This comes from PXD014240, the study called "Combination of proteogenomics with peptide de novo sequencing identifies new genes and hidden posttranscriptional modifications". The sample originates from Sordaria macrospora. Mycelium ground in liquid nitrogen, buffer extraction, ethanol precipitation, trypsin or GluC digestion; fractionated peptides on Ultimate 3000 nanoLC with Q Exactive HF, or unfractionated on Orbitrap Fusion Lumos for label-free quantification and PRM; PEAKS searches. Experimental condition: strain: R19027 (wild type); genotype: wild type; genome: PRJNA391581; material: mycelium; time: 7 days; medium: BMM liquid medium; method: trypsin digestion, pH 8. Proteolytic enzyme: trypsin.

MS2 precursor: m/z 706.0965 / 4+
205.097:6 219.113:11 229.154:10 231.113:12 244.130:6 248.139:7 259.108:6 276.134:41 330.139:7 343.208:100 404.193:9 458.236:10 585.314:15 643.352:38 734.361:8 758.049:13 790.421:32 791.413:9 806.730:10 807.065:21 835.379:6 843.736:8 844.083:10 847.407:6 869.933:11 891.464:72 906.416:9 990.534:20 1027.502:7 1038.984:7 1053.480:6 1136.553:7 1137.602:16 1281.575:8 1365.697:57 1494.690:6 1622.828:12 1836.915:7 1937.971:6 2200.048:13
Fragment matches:
- internal GF, 205.097
- internal FA, 219.113
- internal DK, 244.130
- a3, 248.139
- b3, 276.134
- y3, 343.208
- b4, 404.193
- y4, 458.236
- y6, 643.352
- y7, 790.421
- y21^3, 806.730
- y21^3 iso1, 807.065
- y8, 891.464
- y9, 990.534
- y10, 1137.602
- y12, 1365.697
- y14, 1622.828
- y16, 1836.915
- y17, 1937.971
- y19, 2200.048
Match: AGFQFAFDTVDKEPMFVTFGKDPAR - very strong
Modifications: none
Chemical formula: C131H189N31O37S
Monoisotopic mass: 2820.3581 Da
Precursor mass error: -0.4 ppm
Share of listed intensity explained: 74%
Bonds covered: 14 of 24
Protein: O-methyltransferase C-terminal domain-containing protein (SMACR_04306, A0A8S8ZY49)
Protein positions: 253-277
Taxon: Sordaria macrospora
Neutral mass: 2820.357 Da
Residues whose order the peaks leave open: A1-F3, F5-A6, F7-D8, V10-D11, K12-E13, P14-M15, G20-K21, P23-R25